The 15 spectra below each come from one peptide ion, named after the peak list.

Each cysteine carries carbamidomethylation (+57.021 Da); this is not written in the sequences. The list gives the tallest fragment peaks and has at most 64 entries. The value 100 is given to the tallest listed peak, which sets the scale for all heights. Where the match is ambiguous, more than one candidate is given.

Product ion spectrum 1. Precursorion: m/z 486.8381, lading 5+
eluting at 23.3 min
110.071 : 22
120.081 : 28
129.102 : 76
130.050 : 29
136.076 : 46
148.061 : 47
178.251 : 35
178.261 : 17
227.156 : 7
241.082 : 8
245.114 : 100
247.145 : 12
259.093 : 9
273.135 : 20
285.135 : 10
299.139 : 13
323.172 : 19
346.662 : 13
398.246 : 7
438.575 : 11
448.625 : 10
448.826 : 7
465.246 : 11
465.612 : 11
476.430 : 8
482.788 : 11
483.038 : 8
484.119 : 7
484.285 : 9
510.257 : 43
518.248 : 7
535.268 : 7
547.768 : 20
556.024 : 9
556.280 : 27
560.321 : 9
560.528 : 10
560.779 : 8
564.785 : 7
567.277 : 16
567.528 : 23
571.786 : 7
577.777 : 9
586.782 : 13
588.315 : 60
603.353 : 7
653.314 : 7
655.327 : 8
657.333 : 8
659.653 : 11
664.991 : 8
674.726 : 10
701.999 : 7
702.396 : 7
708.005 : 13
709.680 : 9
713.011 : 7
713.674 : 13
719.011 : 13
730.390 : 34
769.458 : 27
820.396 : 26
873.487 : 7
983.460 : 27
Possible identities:
1) KYYTRLGNDFHTNKRVCEE: fairly high, 90%
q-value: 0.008 | Residues the ladder does not order: K1-Y2, Y3-T4, R5-F10, T12-N13, R15-E18
Fragment annotation: 110.071 (Imm-H), 120.081 (Imm-F), 130.050 (y1-H2O), 136.076 (Imm-Y), 148.061 (y1), 259.093 (y2-H2O), 346.662 (y5++), 518.248 (y8++), 547.768 (b9-NH3++), 556.280 (b4), 577.777 (y9-H2O++), 586.782 (y9++), 713.674 (y17+++), 820.396 (y6)

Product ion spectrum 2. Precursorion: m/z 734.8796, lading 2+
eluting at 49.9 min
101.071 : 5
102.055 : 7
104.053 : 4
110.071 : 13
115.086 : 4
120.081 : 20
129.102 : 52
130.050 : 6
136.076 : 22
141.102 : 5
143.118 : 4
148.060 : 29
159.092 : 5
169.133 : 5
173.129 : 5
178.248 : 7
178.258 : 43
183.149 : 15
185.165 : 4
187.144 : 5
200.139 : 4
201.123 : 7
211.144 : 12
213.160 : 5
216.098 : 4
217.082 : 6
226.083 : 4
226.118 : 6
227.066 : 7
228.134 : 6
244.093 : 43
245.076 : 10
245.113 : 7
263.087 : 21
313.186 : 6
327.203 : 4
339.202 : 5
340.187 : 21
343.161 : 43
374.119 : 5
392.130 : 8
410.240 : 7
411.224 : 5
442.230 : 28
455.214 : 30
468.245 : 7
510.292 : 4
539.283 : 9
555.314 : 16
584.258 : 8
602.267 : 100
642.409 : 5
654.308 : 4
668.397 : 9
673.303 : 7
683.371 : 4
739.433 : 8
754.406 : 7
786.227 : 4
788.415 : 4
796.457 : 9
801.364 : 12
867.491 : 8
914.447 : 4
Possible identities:
1) DQVVLLAGAPLEDE: high, 99%
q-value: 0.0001 | Residues the ladder does not order: D1-Q2, P10-L11
Fragment annotation: 101.071 (Imm-Q), 102.055 (Imm-E), 130.050 (y1-H2O), 148.060 (y1), 183.149 (int. PL-CO), 185.165 (int. VL-CO), 200.139 (int. QV-CO), 211.144 (int. PL), 213.160 (int. VL), 216.098 (a2), 226.083 (b2-H2O), 226.118 (int. GAP), 227.066 (b2-NH3), 228.134 (int. QV), 244.093 (b2), 245.076 (y2-H2O), 263.087 (y2), 313.186 (int. LAGA), 327.203 (int. QVV), 339.202 (int. GAPL), 340.187 (int. PLE), 343.161 (b3), 374.119 (y3-H2O), 392.130 (y3), 411.224 (int. APLE), 442.230 (b4), 455.214 (int. PLED), 555.314 (b5), 584.258 (y5-H2O), 602.267 (y5), 668.397 (b6), 673.303 (y6), 739.433 (b7), 796.457 (b8), 801.364 (y8), 867.491 (b9), 914.447 (y9)

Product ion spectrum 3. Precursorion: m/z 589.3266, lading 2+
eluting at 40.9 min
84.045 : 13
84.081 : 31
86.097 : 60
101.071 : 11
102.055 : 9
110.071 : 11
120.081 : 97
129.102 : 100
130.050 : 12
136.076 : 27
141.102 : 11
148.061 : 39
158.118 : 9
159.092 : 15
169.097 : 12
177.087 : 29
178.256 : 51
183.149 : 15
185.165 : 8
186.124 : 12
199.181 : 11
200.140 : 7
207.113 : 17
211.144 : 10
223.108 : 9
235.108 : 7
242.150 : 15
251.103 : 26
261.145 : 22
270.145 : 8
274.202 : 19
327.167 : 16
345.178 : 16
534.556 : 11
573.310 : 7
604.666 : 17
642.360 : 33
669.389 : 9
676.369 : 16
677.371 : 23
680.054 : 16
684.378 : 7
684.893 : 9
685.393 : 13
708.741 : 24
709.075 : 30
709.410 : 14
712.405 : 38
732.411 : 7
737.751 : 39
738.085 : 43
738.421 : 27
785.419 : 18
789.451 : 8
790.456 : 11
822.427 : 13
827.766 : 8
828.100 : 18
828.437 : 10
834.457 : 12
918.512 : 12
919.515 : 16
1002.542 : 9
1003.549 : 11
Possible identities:
1) KDVYAVLQLE: fairly high, 90%
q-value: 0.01 | Residues the ladder does not order: K1-V6
Fragment annotation: 84.045 (Imm-E-H2O), 84.081 (Imm-K-NH3), 86.097 (Imm-L/I), 101.071 (Imm-Q), 102.055 (Imm-E), 130.050 (y1-H2O), 136.076 (Imm-Y), 148.061 (y1), 261.145 (y2), 676.369 (b6), 789.451 (b7)

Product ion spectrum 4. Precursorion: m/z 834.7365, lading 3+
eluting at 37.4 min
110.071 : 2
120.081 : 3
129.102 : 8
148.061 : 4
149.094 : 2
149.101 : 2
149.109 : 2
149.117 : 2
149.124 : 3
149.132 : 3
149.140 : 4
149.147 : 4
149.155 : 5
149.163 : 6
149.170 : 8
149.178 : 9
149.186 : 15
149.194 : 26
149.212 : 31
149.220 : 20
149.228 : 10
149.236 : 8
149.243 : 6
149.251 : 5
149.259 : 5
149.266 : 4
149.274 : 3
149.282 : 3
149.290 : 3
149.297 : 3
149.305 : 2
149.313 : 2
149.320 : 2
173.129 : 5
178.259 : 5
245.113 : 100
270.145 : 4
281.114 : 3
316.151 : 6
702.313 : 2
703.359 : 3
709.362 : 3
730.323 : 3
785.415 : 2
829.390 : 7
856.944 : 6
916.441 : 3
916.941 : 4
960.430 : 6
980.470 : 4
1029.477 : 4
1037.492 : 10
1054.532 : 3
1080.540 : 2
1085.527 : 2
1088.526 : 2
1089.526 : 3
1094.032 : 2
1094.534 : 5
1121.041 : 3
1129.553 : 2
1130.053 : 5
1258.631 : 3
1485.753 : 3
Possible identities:
1) SSIMSSHVMKGINLSSGDQNLAPE: high, 99%
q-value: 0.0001 | Residues the ladder does not order: S1-H7, G11-I12, N13-L14, S15-D18
Fragment annotation: 110.071 (Imm-H), 148.061 (y1), 245.113 (y2), 270.145 (b3-H2O), 316.151 (y3), 730.323 (b7), 829.390 (b8), 916.441 (b18++), 916.941 (b18++ isotope), 960.430 (b9), 980.470 (b19++), 1037.492 (b20++), 1085.527 (b21-NH3++), 1088.526 (b10), 1089.526 (b10 isotope), 1094.032 (b21++), 1094.534 (b21++ isotope), 1121.041 (b22-NH3++), 1129.553 (b22++), 1130.053 (b22++ isotope), 1258.631 (b12), 1485.753 (b14)

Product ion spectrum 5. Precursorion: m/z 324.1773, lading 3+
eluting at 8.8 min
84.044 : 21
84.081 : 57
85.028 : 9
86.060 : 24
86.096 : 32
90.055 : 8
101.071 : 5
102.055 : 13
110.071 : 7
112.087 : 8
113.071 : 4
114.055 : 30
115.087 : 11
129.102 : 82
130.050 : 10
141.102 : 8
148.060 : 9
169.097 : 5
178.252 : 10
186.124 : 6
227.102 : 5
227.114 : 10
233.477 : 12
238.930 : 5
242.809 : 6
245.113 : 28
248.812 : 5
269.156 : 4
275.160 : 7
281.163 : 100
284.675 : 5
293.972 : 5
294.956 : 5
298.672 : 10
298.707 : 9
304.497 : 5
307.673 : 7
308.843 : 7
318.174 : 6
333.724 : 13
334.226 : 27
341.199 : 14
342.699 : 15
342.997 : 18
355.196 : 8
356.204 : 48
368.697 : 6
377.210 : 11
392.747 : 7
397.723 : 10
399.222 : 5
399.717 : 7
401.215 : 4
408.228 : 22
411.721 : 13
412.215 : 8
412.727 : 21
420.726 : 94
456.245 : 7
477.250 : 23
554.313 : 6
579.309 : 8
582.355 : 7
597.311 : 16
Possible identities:
1) [+42.0106]-ASRGRRPE: high, 99%
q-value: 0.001 | Residues the ladder does not order: S2-R3, G4-R5
Fragment annotation: 84.044 (Imm-E-H2O), 86.060 (a1), 102.055 (Imm-E), 112.087 (Imm-R-NH3), 114.055 (b1), 130.050 (y1-H2O), 148.060 (y1), 227.102 (y2-H2O), 245.113 (y2), 307.673 (y5++), 318.174 (p-H2O+++), 355.196 (b6-NH3++), 377.210 (y6-NH3++), 401.215 (y3), 420.726 (y7-NH3++), 597.311 (y5-NH3)

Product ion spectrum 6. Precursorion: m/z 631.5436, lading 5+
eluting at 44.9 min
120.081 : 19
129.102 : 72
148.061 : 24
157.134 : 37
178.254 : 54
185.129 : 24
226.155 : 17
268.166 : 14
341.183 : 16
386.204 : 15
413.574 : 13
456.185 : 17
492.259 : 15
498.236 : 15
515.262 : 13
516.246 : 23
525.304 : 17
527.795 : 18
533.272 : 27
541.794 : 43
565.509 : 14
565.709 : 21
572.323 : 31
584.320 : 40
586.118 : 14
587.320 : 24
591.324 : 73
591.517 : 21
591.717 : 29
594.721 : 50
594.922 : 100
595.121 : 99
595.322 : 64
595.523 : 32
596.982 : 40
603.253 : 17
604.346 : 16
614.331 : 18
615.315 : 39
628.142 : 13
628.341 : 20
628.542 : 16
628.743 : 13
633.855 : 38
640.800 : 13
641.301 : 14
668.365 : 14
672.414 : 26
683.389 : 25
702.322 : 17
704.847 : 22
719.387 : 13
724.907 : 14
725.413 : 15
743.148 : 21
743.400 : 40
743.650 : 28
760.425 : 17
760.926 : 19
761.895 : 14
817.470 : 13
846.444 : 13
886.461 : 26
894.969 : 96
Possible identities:
1) LAPKDIRVNCVVPGIIKTDFSKVFHGNE: fairly high, 90%
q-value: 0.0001 | Residues the ladder does not order: L1-A2, P3-D5, I6-C10, T18-K22, H25-N27
Fragment annotation: 120.081 (Imm-F), 148.061 (y1), 157.134 (a2), 185.129 (b2), 268.166 (int. PGI), 341.183 (int. PKD), 456.185 (y4), 525.304 (b5), 584.320 (b10++), 594.721 (y26^5), 594.922 (y26^5 isotope), 595.121 (y26^5 2nd isotope), 595.322 (y26^5 3rd isotope), 596.982 (y16+++), 603.253 (y5), 628.142 (p-NH3^5), 628.341 (p-NH3^5 isotope), 628.542 (p-NH3^5 2nd isotope), 628.743 (p-NH3^5 3rd isotope), 633.855 (b11++), 640.800 (y11++), 641.301 (y11++ isotope), 683.389 (b12++), 702.322 (y6), 704.847 (y12++), 760.425 (b14++), 760.926 (b14++ isotope), 846.444 (y15++), 886.461 (y16-NH3++), 894.969 (y16++)

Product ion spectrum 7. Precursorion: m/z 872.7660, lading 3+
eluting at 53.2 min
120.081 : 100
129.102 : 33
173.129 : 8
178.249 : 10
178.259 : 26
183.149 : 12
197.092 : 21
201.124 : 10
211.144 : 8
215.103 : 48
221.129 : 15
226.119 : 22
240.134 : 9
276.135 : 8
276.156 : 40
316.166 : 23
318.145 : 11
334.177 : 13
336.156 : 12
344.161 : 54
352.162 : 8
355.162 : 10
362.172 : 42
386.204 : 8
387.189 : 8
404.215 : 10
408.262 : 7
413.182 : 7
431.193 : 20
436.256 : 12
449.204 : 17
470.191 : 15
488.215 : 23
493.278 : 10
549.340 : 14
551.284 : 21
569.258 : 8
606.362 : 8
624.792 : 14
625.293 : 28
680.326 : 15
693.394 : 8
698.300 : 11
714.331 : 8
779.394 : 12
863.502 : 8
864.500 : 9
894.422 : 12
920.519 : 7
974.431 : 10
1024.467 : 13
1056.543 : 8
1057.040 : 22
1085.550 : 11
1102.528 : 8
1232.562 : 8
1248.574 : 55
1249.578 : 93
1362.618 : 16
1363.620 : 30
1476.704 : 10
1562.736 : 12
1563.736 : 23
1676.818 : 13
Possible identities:
1) [+42.0106]-ATFSGPAGPILSLNPQEDVEFQKE: high, 99%
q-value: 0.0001 | Residues the ladder does not order: A1-T2, G5-L11, S12-L13, P15-E17, K23-E24
Fragment annotation: 120.081 (Imm-F), 173.129 (int. LS-CO), 183.149 (int. PI-CO), 197.092 (b2-H2O), 201.124 (int. LS), 211.144 (int. PI), 215.103 (b2), 226.119 (int. PQ), 276.135 (int. FQ), 276.156 (y2), 318.145 (int. TFS-H2O), 334.177 (a3), 336.156 (int. TFS), 344.161 (b3-H2O), 355.162 (int. PQE), 362.172 (b3), 386.204 (y3-H2O), 387.189 (y3-NH3), 404.215 (y3), 431.193 (b4-H2O), 436.256 (int. PAGPI), 449.204 (b4), 470.191 (int. PQED), 488.215 (b5-H2O), 549.340 (int. PAGPIL), 551.284 (y4), 569.258 (int. PQEDV), 624.792 (y10++), 680.326 (y5), 698.300 (int. PQEDVE), 779.394 (y6), 894.422 (y7), 1248.574 (y10), 1362.618 (y11), 1562.736 (y13)

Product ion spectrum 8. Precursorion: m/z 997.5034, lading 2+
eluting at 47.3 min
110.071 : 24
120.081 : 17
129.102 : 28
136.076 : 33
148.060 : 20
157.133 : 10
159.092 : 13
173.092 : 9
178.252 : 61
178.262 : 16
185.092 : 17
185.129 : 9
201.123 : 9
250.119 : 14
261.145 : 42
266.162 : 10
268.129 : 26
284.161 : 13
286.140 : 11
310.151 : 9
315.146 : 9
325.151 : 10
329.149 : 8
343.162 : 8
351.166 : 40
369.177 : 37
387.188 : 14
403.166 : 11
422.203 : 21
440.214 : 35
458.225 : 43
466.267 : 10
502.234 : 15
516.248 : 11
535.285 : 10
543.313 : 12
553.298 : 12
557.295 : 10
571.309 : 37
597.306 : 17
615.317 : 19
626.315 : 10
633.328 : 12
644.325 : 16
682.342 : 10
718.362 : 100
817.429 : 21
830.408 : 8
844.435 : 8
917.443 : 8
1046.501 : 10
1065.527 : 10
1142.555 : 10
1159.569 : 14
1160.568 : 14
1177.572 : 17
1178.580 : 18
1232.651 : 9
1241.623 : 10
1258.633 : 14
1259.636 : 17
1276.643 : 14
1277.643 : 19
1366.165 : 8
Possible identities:
1) LSTMTVSQSLEVPSTTALE: fairly high, 90%
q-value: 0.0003 | Residues the ladder does not order: L1-S2, T3-V6, S7-E11, P13-A17
Fragment annotation: 148.060 (y1), 201.123 (b2), 261.145 (y2), 268.129 (int. PST-H2O), 284.161 (b3-H2O), 286.140 (int. PST), 387.188 (int. PSTT), 458.225 (int. QSLE), 516.248 (b5-H2O), 571.309 (int. PSTTAL), 615.317 (b6-H2O), 633.328 (b6), 718.362 (y7), 817.429 (y8), 830.408 (b8-H2O), 917.443 (b9-H2O), 1159.569 (b11-H2O), 1160.568 (b11-H2O isotope), 1177.572 (b11), 1178.580 (b11 isotope), 1258.633 (b12-H2O), 1259.636 (b12-H2O isotope), 1276.643 (b12), 1277.643 (b12 isotope)

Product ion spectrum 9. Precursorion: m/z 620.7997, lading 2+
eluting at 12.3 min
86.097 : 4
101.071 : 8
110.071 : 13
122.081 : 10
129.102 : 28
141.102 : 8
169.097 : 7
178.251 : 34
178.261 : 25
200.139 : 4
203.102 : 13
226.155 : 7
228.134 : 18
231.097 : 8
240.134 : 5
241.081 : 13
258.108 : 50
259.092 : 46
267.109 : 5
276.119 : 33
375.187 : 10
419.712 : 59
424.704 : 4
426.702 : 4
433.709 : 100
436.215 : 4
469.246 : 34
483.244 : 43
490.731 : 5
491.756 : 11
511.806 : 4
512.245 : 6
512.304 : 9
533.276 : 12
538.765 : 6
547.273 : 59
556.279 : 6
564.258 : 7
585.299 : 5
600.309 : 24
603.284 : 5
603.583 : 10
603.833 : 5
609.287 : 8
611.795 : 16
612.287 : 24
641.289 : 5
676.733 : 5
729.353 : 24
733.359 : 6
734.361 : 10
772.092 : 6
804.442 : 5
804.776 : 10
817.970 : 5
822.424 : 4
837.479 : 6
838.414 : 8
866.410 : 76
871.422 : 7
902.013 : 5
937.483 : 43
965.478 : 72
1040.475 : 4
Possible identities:
1) LSQRDEHVQE: high, 99%
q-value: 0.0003 | Residues the ladder does not order: Q3-D5
Fragment annotation: 86.097 (Imm-L/I), 101.071 (Imm-Q), 110.071 (Imm-H), 200.139 (int. VQ-CO), 228.134 (int. VQ), 258.108 (y2-H2O), 259.092 (y2-NH3), 267.109 (int. EH), 276.119 (y2), 375.187 (y3), 424.704 (b7-H2O++), 433.709 (b7++), 483.244 (b8++), 512.245 (y4), 538.765 (b9-NH3++), 547.273 (b9++), 564.258 (y9++), 600.309 (b5), 611.795 (p-H2O++), 612.287 (p-NH3++), 641.289 (y5), 729.353 (b6), 838.414 (a7), 866.410 (b7), 937.483 (a8), 965.478 (b8), 1040.475 (y8)

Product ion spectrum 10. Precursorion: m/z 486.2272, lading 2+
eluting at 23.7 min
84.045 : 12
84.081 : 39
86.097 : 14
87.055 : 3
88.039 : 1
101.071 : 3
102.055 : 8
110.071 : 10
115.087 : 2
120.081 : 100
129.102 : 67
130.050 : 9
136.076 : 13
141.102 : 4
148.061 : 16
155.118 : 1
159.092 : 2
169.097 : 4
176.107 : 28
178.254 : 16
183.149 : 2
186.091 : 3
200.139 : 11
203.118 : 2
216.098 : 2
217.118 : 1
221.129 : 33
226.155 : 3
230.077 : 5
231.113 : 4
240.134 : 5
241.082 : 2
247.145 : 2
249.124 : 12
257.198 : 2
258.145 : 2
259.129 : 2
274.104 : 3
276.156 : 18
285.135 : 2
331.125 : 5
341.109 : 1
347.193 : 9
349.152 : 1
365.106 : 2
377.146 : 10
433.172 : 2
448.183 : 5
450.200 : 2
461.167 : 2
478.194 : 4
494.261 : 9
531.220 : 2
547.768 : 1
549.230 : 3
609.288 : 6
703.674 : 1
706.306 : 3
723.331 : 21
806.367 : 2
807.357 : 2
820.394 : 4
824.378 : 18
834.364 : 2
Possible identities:
1) FTNDFAKE: high, 99%
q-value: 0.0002 | Residues the ladder does not order: F1-T2
Fragment annotation: 84.045 (Imm-E-H2O), 84.081 (Imm-K-NH3), 87.055 (Imm-N), 88.039 (Imm-D), 102.055 (Imm-E), 120.081 (Imm-F), 130.050 (y1-H2O), 148.061 (y1), 200.139 (int. AK), 216.098 (int. TN), 221.129 (a2), 230.077 (int. ND), 231.113 (b2-H2O), 249.124 (b2), 258.145 (y2-H2O), 259.129 (y2-NH3), 276.156 (y2), 331.125 (int. TND), 347.193 (y3), 377.146 (int. NDF), 448.183 (int. NDFA), 450.200 (a4), 461.167 (b4-NH3), 478.194 (b4), 494.261 (y4), 609.288 (y5), 706.306 (y6-NH3), 723.331 (y6), 806.367 (y7-H2O)

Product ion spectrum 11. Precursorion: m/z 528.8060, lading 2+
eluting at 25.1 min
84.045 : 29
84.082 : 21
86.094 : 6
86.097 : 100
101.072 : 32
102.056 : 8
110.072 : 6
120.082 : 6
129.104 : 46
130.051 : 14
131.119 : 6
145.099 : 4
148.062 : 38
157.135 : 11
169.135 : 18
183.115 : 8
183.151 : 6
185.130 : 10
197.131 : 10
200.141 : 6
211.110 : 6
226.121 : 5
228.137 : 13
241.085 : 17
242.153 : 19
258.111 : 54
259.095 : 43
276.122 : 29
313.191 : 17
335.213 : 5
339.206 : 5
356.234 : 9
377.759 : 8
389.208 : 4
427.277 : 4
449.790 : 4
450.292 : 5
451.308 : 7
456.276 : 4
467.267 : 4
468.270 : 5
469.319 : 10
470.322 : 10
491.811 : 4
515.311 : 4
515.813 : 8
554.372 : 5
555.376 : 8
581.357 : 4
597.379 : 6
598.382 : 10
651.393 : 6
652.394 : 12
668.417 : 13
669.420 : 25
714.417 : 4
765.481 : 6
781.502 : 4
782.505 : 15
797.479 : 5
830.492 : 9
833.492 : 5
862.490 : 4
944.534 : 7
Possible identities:
1) LNKLQALQE: high, 99%
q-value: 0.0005 | Residues the ladder does not order: L1-N2
Fragment annotation: 84.045 (Imm-E-H2O), 84.082 (Imm-K-NH3), 86.097 (Imm-L/I), 101.072 (Imm-Q), 102.056 (Imm-E), 130.051 (y1-H2O), 148.062 (y1), 157.135 (int. AL-CO), 185.130 (int. AL), 200.141 (a2), 211.110 (b2-NH3), 228.137 (b2), 242.153 (int. LQ), 258.111 (y2-H2O), 259.095 (y2-NH3), 276.122 (y2), 313.191 (int. LQA), 339.206 (b3-NH3), 356.234 (b3), 389.208 (y3), 451.308 (b4-H2O), 469.319 (b4), 597.379 (b5), 651.393 (b6-NH3), 668.417 (b6), 781.502 (b7)

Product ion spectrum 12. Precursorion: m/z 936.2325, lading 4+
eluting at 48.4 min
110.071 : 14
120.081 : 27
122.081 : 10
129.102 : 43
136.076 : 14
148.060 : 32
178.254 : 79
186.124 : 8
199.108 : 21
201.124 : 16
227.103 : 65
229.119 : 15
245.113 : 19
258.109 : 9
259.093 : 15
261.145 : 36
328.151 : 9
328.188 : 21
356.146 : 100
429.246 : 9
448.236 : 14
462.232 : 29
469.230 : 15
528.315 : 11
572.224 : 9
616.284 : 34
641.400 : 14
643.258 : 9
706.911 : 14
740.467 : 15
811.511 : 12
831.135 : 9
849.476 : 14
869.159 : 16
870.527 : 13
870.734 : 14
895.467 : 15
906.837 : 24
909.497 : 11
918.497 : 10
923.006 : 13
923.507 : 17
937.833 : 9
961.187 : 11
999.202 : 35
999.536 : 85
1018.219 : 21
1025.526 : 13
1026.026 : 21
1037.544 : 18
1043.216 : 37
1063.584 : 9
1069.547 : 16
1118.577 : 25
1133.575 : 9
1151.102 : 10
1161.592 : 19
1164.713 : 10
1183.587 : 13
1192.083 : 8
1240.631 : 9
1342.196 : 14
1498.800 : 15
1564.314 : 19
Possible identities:
1) GKKDVLVATDVASKGLDFPAIQHVINYDMPEEIE: fairly high, 90%
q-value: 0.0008 | Residues the ladder does not order: G1-K2, K3-D4, T9-K14, G15-D17, P19-D28, P30-E32
Fragment annotation: 110.071 (Imm-H), 120.081 (Imm-F), 136.076 (Imm-Y), 148.060 (y1), 186.124 (b2), 261.145 (y2), 328.188 (int. DVL), 356.146 (int. PEE), 429.246 (b4), 469.230 (int. PEEI), 528.315 (b5), 616.284 (y5), 641.400 (b6), 706.911 (b14++), 740.467 (b7), 811.511 (b8), 849.476 (b17++), 923.006 (b18++), 923.507 (b18++ isotope), 999.202 (b28+++), 999.536 (b28+++ isotope)

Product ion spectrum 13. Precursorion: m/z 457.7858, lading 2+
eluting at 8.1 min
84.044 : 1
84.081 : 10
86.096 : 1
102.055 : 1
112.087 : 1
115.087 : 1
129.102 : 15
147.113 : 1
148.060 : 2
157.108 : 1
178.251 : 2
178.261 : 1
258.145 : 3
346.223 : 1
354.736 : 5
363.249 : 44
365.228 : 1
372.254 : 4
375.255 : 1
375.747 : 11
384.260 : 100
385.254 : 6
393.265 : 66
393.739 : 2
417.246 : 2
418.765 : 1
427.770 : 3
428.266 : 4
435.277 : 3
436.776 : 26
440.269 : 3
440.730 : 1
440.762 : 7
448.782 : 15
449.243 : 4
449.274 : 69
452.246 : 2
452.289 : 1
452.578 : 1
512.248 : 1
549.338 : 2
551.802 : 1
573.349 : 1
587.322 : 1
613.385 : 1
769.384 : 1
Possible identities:
1) KGRRIRE: high, 99%
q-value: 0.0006 | Residues the ladder does not order: I5-R6
Fragment annotation: 84.044 (Imm-E-H2O), 84.081 (Imm-K-NH3), 86.096 (Imm-L/I), 102.055 (Imm-E), 112.087 (Imm-R-NH3), 148.060 (y1), 365.228 (y5++), 375.255 (b6-H2O++), 375.747 (b6-NH3++), 384.260 (b6++), 393.739 (y6++), 417.246 (y3), 448.782 (p-H2O++), 449.274 (p-NH3++), 573.349 (y4)

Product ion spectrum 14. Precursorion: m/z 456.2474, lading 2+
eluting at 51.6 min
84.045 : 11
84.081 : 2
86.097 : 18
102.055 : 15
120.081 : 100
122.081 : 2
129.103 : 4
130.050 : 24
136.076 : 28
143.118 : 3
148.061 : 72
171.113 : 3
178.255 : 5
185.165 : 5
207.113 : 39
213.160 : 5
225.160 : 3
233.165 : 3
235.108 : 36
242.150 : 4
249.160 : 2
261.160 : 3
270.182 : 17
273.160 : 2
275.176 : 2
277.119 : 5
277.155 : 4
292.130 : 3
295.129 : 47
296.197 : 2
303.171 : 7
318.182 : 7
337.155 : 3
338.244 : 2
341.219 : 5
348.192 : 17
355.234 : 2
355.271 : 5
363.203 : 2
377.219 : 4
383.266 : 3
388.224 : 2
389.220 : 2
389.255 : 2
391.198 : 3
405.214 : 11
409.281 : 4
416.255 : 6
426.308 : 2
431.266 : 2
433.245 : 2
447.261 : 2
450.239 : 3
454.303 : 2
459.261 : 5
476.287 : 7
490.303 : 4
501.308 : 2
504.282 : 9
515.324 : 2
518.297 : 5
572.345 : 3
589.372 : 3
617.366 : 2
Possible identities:
1) AYLVGLFE: high, 99%
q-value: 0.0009 | Residues the ladder does not order: A1-Y2
Fragment annotation: 84.045 (Imm-E-H2O), 86.097 (Imm-L/I), 102.055 (Imm-E), 120.081 (Imm-F), 130.050 (y1-H2O), 136.076 (Imm-Y), 143.118 (int. GL-CO), 148.061 (y1), 171.113 (int. GL), 185.165 (int. LV-CO), 207.113 (a2), 213.160 (int. LV), 233.165 (int. LF-CO), 235.108 (b2), 249.160 (int. YL-CO), 261.160 (int. LF), 270.182 (int. LVG), 277.119 (y2-H2O), 277.155 (int. YL), 295.129 (y2), 318.182 (int. GLF), 348.192 (b3), 383.266 (int. LVGL), 433.245 (int. YLVG), 447.261 (b4), 476.287 (a5), 504.282 (b5), 589.372 (a6), 617.366 (b6)

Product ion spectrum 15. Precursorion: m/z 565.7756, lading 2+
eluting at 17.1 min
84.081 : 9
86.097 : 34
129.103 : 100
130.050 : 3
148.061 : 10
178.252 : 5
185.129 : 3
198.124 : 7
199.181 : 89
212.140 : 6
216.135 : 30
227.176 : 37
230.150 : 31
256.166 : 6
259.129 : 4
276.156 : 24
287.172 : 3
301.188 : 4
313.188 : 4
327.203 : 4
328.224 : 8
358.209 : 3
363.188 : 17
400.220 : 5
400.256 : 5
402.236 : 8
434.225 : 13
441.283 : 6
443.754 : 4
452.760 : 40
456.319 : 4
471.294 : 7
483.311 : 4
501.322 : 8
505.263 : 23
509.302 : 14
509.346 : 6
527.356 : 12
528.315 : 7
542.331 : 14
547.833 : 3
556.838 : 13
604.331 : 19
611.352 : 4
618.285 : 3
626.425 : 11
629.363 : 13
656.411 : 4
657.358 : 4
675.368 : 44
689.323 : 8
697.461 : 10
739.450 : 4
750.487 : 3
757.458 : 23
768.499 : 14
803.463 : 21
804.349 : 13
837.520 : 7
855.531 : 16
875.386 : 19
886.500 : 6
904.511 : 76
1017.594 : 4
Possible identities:
1) AAIADAEQRGE: fairly high, 90%
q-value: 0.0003 | Residues the ladder does not order: A1-I3, E7-G10
Fragment annotation: 86.097 (Imm-L/I), 130.050 (y1-H2O), 148.061 (y1), 256.166 (b3), 327.203 (b4), 618.285 (y5), 689.323 (y6), 804.349 (y7), 875.386 (y8)

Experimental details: The sample material stems from Homo sapiens. HA/SBP-tagged ACAD10 affinity-purified from HepG2 lysate with anti-HA or streptavidin beads; S-Trap digestion with trypsin/LysC; nano-LC reversed-phase C18 gradient; Orbitrap Fusion Lumos DDA with HCD, Orbitrap MS1/MS2; Proteome Discoverer Sequest search. Conditions of this sample: material: cell lysate affinity pull-down; extract: anti-HA pull-down. Fragmentation by HCD; spectra measured on Orbitrap Fusion Lumos.